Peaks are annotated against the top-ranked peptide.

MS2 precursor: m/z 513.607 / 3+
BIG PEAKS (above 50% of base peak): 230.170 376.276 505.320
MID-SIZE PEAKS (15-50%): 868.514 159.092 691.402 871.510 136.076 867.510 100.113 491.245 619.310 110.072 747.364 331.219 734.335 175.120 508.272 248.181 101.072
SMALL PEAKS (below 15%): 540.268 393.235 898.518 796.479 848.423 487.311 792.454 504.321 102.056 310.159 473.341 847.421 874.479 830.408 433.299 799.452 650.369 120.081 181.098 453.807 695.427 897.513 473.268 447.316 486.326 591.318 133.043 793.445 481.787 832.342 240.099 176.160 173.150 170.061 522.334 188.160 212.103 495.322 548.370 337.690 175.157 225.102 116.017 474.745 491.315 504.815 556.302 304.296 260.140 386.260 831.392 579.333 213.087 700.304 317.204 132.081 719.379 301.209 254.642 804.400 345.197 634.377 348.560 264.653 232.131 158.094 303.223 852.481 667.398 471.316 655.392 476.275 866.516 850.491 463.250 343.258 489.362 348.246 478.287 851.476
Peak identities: y1 +K[+229.1629] (376.28) | y2 +E (505.32) | y3 +W (691.40) | y4 +T (792.45) | b1 +[+229.1629]-T (331.22) | b2 +C[+57.0215] (491.25) | b3 +Q (619.31) | b4 +Q (747.36) | b5 +T (848.42) | y2-H2O (487.31) | y3-NH3++ (337.69) | b5-H2O (830.41) | b5-NH3 (831.39) | a1 (303.22) | a2 (463.25) | a3 (591.32) | immonium Q (101.07) | immonium E (102.06) | immonium C(cam) (133.04) | immonium W (159.09) | whole tag (230.17)
Leading candidate: [+229.1629]-TC[+57.0215]QQTWEK[+229.1629]
Posterior probability: 99%
Other contenders: -
Formula: C61[13C]8H109N15[15N]2O20S
Explained intensity: 44%
Backbone bonds with an ion: 7 of 7
Neutral mass: 1537.799 Da
Residues the ladder does not order: none

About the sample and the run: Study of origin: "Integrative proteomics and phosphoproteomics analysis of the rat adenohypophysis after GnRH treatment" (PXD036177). Organism(s): Rattus norvegicus. Conditions of this sample: material: adenohypophysis; multiplexed conditions: negative control and GnRH (gonadorelin) treated. The proteins underwent trypsin digestion. The peptide ions were fragmented by HCD; the mass spectrometer was Q Exactive HF.